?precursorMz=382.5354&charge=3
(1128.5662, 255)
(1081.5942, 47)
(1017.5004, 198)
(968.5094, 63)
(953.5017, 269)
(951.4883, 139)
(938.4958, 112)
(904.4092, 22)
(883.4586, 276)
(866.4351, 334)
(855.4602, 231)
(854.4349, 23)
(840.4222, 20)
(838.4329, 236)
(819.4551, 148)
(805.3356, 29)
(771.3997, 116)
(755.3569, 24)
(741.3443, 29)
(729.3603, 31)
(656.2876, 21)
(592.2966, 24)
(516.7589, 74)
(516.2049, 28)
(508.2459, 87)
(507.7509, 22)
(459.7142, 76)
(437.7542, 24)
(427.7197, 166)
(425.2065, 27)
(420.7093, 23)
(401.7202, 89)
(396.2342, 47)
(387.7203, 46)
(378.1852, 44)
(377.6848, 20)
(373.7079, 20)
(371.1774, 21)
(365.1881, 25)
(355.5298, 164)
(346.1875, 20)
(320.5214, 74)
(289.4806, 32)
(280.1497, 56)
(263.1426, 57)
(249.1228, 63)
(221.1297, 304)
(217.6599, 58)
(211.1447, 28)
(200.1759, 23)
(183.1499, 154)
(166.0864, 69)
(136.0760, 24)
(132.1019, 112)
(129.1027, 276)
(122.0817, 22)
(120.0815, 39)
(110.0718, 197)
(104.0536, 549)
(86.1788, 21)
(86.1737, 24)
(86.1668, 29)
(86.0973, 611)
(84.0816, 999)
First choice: KVM(+15.99)SQRHMI
Confidence: 99%
Not ruled out: -
Modified residues: oxidation on M3
Theoretical neutral mass: 1144.5845 Da
Precursor error: -0.1 ppm
Intensity explained: 61%
Observed mass: 1144.584 Da
Order not shown by the fragments: S4-R6
Peaks accounted for:
84.0816: imm K-NH3
86.0973: imm L/I
104.0536: imm M
110.0718: imm H
132.1019: y1
200.1759: a2
211.1447: b2-NH3
263.1426: y2
365.1881: b6-NH3^2
373.7079: b6^2
377.6848: y6-NH3^2
425.2065: RHM internal
427.7197: y7-CH4SO^2
459.7142: y7^2
507.7509: b8^2
729.3603: b6-NH3
771.3997: y6
819.4551: b7-CH4SO
854.4349: y7-CH4SO
855.4602: a7
866.4351: b7-NH3
883.4586: b7
953.5017: y8-CH4SO
1017.5004: y8

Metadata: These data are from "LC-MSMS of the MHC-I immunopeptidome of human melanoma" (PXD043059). The sample is from Homo sapiens. Sample details: extract: MHC class I immunoprecipitated peptides. No enzymatic digestion preceded the measurement of these peptides. The instrument in this experiment was orbitrap.